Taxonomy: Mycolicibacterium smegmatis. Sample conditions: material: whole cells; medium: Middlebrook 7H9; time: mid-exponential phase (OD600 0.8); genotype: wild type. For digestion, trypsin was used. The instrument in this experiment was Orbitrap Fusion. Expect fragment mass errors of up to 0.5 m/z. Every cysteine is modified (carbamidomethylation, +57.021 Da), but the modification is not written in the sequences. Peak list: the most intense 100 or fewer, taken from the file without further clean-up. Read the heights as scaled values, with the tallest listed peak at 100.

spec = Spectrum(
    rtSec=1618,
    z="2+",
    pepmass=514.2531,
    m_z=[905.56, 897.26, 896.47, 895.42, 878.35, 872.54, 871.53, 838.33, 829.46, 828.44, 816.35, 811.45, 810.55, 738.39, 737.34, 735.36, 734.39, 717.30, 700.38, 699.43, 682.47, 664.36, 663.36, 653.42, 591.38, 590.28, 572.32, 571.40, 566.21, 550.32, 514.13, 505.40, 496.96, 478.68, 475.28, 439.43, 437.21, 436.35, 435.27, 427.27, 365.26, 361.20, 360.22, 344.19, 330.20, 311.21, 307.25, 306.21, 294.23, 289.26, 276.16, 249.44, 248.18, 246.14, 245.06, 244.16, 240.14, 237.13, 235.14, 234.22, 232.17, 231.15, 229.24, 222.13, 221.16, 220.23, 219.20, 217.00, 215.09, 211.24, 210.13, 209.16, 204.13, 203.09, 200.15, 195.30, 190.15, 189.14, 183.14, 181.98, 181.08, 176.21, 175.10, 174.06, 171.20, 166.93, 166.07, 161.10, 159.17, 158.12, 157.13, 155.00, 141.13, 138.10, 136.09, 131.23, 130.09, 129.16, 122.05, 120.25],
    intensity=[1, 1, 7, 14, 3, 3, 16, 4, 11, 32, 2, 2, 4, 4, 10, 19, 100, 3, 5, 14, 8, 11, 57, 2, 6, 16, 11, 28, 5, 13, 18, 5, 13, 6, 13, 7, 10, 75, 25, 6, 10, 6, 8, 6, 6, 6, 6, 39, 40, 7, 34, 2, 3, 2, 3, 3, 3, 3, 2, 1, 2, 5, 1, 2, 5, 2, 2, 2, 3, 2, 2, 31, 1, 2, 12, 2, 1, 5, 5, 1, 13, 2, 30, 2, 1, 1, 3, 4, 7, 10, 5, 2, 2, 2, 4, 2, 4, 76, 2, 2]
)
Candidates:
1. GVHALDEMR | 99%
PTMs: none; Chemical formula: C42H70N14O14S; Theoretical neutral mass: 1026.4917 Da; Explained intensity: 51%; Bond coverage: 7 of 8; Residues whose order the peaks leave open: G1-V2
Peak assignments:
ion	m/z
a2	129.16
y1-NH3	158.12
y1	175.10
y2-NH3	289.26
b3	294.23
y2	306.21
b4	365.26
y3	435.27
y7 2+	436.35
y4	550.32
y5	663.36
y5 13C	664.36
y6	734.39
y6 13C	735.36
y7	871.53
y7 13C	872.54